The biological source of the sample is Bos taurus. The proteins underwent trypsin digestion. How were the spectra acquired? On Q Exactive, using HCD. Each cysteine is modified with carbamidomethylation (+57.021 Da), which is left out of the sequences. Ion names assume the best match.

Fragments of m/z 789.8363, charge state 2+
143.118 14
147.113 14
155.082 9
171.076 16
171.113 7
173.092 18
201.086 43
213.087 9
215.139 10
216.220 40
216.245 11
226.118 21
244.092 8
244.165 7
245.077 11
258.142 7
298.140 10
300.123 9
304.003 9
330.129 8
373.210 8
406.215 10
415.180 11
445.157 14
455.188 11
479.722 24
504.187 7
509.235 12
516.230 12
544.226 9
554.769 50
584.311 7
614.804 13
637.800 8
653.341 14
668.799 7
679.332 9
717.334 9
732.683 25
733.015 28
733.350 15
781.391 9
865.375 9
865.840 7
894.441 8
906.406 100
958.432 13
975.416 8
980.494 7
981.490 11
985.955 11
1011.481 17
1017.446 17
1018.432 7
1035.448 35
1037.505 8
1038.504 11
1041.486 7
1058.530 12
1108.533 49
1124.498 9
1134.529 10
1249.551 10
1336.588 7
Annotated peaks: y1 (147.11), a2 (173.09), b2 (201.09), b3 (330.13), b4 (445.16), a5 (516.23), b5 (544.23), y7 (906.41), y8-H2O (1017.45), y8-NH3 (1018.43), y8 (1035.45), y10 (1249.55)
Possible sequences:
1. AEEDVEPECIMQ[Deamidated]K, 25%
Neutral mass: 1577.658 Da